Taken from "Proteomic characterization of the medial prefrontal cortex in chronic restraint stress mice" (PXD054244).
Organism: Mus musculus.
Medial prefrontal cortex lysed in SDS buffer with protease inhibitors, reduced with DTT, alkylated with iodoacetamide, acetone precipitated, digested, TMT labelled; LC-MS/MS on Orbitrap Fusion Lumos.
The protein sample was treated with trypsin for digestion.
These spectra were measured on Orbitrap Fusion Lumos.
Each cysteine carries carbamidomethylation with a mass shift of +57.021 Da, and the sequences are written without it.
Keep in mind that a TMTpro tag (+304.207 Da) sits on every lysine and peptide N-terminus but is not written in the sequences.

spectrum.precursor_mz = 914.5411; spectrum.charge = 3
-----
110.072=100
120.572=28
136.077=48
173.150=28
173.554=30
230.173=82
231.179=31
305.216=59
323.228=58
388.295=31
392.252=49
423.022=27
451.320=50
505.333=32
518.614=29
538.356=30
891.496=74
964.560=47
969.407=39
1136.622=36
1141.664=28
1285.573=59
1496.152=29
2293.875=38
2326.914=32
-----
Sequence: SIGSNQPFPIKPLSESK
Estimated probability: 0.90
Modifications: only the fixed ones; Monoisotopic mass: 2740.5945 Da; Precursor mass error: +2.5 ppm; Explained intensity: 31%; Bonds covered: 6 of 16; Source protein: Palmitoyltransferase ZDHHC20 (Zdhhc20, Q5Y5T1); Position in protein: 330-346; Species: Mus musculus
Annotated peaks: 451.320 -> y1, 538.356 -> y2, 964.560 -> y6, 392.252 -> b1, 505.333 -> b2, 891.496 -> b6, 305.216 -> intact tag